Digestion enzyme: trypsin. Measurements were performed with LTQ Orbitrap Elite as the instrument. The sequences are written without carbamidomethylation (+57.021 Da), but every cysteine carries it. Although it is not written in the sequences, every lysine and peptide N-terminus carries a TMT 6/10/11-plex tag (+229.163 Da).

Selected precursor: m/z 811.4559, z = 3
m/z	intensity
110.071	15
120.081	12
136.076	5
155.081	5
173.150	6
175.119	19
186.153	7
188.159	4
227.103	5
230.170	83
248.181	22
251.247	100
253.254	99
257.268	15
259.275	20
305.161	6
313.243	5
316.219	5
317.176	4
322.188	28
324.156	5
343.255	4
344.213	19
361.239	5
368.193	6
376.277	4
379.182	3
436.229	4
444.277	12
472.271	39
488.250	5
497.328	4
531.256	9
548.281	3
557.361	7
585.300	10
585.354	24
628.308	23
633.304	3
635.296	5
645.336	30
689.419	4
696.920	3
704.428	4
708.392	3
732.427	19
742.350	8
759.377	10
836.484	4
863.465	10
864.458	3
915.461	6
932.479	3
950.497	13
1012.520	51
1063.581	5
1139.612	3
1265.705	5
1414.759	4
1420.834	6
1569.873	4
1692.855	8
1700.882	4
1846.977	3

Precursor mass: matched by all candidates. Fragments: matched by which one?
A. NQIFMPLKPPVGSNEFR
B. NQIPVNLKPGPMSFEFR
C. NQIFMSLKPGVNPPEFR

NQIFMSLKPGVNPPEFR, listed as C. Matched b and y ions stand at 8 for A, 5 for B and 15 for C.

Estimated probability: 0.99
Fragment matches: 120.081 Imm-F | 155.081 PG internal | 175.119 y1 | 227.103 PE internal | 230.170 tag ion | 305.161 y2-NH3 | 316.219 a1 | 322.188 y2 | 324.156 PPE internal | 344.213 b1 | 368.193 PGVN internal | 444.277 a2 | 472.271 b2 | 531.256 y4-NH3 | 548.281 y4 | 557.361 a3 | 585.354 b3 | 628.308 y5-NH3 | 645.336 y5 | 689.419 MSLK internal | 704.428 a4 | 732.427 b4 | 742.350 y6-NH3 | 759.377 y6 | 863.465 b5 | 915.461 y8 | 932.479 b6-H2O | 950.497 b6 | 1012.520 y9 | 1063.581 b7 | 1420.834 b8